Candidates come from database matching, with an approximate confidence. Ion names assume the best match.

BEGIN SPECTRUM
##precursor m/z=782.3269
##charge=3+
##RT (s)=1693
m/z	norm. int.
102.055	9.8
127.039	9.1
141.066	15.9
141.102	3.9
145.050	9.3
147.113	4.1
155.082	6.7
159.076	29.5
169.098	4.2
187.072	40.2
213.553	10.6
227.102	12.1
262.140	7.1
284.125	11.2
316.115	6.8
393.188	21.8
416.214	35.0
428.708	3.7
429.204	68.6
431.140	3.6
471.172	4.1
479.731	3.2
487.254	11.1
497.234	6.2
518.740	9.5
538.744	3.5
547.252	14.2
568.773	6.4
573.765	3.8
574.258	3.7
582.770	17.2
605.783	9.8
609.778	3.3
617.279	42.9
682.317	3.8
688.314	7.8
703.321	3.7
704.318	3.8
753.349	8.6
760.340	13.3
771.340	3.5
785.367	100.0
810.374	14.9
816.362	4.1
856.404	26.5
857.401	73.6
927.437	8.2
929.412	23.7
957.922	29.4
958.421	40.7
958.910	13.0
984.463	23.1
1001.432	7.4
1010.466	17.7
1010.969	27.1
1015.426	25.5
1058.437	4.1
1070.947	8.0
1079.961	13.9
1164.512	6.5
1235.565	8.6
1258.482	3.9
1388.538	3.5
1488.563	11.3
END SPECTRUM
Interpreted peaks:
147.113	y1
262.140	y2
416.214	y4
487.254	y5
703.321	y7
760.340	y8
857.401	y9
429.204	y9^2
479.731	y10^2
816.362	y16^2
929.412	y18^2
957.922	y19^2
1015.426	y20^2
1079.961	y21^2
187.072	b2
316.115	b3
431.140	b4
1258.482	b12
1488.563	b14
1070.947	y21-18^2
159.076	a2
141.102	AP-28 internal
155.082	GP internal
169.098	AP internal
227.102	PE internal
284.125	GPE internal
102.055	immonium E
958.421	y19^2 isotope
Suggested sequence: GEEDGPEERSGDETPGSEAPGDK
Assignment confidence: 99%
Calculated mass: 2343.9575 Da | Precursor neutral mass: 2343.959 Da

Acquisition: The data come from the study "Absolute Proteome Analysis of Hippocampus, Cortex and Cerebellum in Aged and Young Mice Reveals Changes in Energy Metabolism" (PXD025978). The specimen is from Mus musculus. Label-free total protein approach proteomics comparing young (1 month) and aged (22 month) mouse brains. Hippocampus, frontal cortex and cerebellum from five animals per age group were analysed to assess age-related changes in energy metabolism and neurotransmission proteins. Sample conditions: strain: C57BL/10J; extract: SDS lysate, MED FASP LysC and trypsin digest. The protein sample was treated with trypsin for digestion. For these measurements the instrument was Q Exactive HF and fragmentation was done by HCD.